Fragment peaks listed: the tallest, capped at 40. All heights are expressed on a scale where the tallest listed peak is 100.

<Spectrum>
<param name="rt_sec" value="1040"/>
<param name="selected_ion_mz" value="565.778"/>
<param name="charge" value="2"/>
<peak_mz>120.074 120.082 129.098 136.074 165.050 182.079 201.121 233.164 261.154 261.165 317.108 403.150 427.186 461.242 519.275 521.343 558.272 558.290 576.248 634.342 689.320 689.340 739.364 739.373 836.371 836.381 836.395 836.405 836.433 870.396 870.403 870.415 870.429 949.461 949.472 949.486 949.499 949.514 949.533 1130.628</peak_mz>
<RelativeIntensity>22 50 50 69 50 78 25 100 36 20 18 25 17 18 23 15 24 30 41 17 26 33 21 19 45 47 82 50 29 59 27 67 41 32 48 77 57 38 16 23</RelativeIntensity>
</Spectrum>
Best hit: FLMKNSDLY [0.99]
Mods: none
Formula: C52H79N11O15S
Matched intensity: 37%
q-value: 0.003
Protein's organism: Homo sapiens
Precursor neutral mass: 1129.541 Da
Order taken from the database: F1-L2, K4-N5, S6-D7
Ion assignments: y1 +Y (182.08) | y6 (739.36) | y7 +M (870.40) | b2 +FL (261.17) | b5 +MKN (634.34) | b7 +SD (836.40) | b8 +L (949.49) | y7-NH3++ (427.19) | a2 (233.16) | int NSD (317.11) | imm. F (120.08) | imm. Y (136.07)

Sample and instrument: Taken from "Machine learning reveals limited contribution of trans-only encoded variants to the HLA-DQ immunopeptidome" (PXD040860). Organism: Homo sapiens. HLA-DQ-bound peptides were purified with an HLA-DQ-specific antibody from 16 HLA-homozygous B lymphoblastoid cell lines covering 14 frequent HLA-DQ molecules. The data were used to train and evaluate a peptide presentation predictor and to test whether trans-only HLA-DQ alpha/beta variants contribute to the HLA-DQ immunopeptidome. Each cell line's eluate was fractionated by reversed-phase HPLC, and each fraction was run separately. Experimental condition: run type: fraction series; strain: IHW09060; material: HLA-homozygous B lymphoblastoid cells; medium: RPMI with 15% fetal bovine serum and sodium pyruvate; extract: HLA-DQ-bound peptides (SPVL3 antibody affinity eluate); fraction: RP-HPLC fraction 21. The peptides were measured without protease digestion. Spectra from TripleTOF 5600.